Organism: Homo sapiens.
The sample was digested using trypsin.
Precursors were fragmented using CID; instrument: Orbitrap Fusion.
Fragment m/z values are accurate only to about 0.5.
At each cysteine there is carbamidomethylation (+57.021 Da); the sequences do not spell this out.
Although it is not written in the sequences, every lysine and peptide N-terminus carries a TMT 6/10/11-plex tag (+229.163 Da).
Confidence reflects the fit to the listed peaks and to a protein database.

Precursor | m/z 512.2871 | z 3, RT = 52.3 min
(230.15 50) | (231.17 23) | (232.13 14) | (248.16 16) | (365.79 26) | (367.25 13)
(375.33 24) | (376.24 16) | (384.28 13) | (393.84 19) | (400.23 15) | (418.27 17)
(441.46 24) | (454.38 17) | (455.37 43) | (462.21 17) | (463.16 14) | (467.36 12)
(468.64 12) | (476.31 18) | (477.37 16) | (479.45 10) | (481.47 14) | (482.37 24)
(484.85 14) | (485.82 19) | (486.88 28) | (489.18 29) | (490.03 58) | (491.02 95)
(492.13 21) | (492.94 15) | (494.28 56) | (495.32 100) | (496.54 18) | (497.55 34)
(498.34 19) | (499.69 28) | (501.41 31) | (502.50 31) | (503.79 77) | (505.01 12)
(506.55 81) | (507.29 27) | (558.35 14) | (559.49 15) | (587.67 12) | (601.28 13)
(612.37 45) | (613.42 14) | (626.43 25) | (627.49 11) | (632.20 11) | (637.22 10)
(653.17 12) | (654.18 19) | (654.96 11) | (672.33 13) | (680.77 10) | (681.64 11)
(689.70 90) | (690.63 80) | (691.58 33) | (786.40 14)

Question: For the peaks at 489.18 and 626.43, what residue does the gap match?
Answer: Difference 137.25, in line with histidine (H) (residue mass 137.06).

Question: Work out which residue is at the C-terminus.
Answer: R, that is, arginine.

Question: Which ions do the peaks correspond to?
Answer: 418.27 (y4); 489.18 (y5); 626.43 (y6); 786.40 (y7); 393.84 (y7++); 462.21 (y8++); 612.37 (b4); 375.33 (b5++); 455.37 (b6++); 637.22 (b10++); 680.77 (b11++); 495.32 (b3-H2O); 400.23 (b2 or y4-H2O); 559.49 (b8++ or y10-H2O++); 506.55 (precursor-H2O+++); 613.42 (b4 isotope); 627.49 (y6 isotope)

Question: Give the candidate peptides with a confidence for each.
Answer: AVLVHCHAGVSR
Est. probability: 99%
Could also be: none

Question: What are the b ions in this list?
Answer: b4, b5, b6, b10 and b11.